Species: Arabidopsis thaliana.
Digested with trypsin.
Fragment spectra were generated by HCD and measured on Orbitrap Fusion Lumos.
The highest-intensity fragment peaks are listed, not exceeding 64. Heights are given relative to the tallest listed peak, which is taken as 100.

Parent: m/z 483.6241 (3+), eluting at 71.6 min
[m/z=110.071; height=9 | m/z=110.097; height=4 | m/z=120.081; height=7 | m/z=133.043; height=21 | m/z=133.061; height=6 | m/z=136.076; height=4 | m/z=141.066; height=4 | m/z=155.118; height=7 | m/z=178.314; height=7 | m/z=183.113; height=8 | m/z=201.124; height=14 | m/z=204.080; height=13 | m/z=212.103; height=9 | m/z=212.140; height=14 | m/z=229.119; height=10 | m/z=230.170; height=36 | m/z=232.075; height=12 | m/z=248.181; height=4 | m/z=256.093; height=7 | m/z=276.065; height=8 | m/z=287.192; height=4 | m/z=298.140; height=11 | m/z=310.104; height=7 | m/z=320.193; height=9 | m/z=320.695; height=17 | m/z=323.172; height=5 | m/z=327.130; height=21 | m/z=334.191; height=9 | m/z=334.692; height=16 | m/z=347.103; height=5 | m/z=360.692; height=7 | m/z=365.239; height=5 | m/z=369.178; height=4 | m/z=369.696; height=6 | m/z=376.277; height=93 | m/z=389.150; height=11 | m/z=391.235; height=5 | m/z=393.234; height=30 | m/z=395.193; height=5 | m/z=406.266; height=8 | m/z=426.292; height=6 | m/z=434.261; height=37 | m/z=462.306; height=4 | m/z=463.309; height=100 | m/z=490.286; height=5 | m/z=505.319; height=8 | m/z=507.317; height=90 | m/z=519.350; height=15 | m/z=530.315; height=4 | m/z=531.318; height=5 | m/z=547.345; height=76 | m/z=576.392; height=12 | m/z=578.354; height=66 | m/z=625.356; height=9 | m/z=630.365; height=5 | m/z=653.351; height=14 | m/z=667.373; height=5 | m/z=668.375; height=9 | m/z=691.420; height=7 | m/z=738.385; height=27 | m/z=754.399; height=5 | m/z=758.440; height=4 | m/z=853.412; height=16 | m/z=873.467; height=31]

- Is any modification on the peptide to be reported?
  Yes. The peptide carries the following: a TMT 6/10/11-plex tag on the N-terminus and a TMT 6/10/11-plex tag on K9.

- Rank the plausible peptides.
  (+229.16)-GFLPNDISK(+229.16) (firm)

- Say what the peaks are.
  376.28 y_1
463.31 y_2
576.39 y_3
691.42 y_4
287.19 b_1
434.26 b_2
547.35 b_3
758.44 b_5
873.47 b_6
406.27 a_2
519.35 a_3
327.13 internal PND
120.08 imm. F
230.17 intact tag

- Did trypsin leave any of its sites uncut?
  It has none.

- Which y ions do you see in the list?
  y1, y2, y3 and y4.

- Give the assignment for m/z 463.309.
  That's y_2 at m/z 463.309, in other words the last 2 residues (SK), charge 1+.

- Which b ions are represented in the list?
  b1, b2, b3, b5 and b6.